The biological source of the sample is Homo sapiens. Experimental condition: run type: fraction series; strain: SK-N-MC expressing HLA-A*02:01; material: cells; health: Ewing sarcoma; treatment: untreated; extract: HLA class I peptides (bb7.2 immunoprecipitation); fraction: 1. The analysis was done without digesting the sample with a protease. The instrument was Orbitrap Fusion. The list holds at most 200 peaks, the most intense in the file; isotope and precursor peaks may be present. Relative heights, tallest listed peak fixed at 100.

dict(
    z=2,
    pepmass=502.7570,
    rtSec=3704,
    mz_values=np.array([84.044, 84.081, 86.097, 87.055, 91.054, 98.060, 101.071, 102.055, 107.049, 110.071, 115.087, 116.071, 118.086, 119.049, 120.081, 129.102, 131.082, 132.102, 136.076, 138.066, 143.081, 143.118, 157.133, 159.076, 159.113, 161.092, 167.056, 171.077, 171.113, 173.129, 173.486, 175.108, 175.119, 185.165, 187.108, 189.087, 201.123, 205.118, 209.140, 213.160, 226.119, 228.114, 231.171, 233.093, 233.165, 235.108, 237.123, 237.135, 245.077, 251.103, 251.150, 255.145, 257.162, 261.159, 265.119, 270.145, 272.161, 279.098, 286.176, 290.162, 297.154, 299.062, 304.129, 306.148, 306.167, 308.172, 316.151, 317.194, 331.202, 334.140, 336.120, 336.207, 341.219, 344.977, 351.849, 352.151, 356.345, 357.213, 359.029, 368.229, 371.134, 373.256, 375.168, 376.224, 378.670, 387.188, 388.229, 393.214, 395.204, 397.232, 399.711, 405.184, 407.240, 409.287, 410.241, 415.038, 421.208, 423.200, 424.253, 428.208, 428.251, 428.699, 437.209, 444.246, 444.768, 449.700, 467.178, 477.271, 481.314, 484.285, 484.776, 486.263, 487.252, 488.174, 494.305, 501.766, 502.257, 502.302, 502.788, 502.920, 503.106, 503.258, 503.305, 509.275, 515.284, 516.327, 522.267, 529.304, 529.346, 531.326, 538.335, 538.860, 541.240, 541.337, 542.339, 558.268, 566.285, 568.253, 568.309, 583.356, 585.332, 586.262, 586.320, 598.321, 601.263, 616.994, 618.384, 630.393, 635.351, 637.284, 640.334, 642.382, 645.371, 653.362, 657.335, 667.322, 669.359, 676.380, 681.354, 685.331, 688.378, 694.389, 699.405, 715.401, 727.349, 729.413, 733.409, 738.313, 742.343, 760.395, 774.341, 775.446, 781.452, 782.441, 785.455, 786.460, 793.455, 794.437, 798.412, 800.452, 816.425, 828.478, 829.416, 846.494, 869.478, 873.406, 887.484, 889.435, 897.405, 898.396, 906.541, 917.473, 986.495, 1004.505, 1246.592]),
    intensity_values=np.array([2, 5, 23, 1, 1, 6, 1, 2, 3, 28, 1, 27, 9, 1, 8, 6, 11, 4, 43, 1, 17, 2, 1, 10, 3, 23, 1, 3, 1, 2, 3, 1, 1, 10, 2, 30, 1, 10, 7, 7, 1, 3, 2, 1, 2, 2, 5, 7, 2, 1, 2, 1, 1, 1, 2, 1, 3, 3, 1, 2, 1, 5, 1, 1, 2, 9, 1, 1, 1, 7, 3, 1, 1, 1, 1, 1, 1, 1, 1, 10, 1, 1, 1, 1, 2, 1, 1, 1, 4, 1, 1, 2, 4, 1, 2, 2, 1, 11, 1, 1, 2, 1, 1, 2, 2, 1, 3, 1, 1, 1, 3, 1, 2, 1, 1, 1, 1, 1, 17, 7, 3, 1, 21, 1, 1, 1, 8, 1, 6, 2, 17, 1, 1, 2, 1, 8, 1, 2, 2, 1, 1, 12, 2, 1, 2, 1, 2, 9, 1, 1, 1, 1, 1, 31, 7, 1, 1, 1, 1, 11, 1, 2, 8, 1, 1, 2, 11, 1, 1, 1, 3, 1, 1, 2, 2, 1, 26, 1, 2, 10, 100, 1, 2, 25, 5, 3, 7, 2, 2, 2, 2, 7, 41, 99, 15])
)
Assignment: STYDGLHVI [99%]
Chemical formula: C45H69N11O15
Intensity explained: 46%
Bonds covered: 8 of 8
Measured neutral mass: 1003.499 Da
Peak identities: 816.425 [y7+] | 1004.505 [parent+] | 136.076 [imm(Y)] | 653.362 [y6+] | 189.087 [b2+] | 110.071 [imm(H)] | 86.097 [imm(L/I)] | 161.092 [a2+] | 538.335 [y5+] | 423.200 [DGLH internal] | 368.229 [y3+] | 308.172 [GLH internal] | 917.473 [y8+] | 334.140 [b3-H2O+] | 213.160 [y2-H2O+] | 407.240 [GLHV internal] | 132.102 [y1+] | 171.077 [b2-H2O+] | 467.178 [b4+] | 336.120 [YDG internal] | 873.406 [b8+] | 774.341 [b7+] | 798.412 [y7-H2O+] | 231.171 [y2+] | 378.670 [b7-H2O++] | 481.314 [y4+] | 352.151 [b3+] | 635.351 [y6-H2O+] | 428.208 [b8-H2O++] | 399.711 [y7-H2O++] | 437.209 [b8++] | 637.284 [b6+]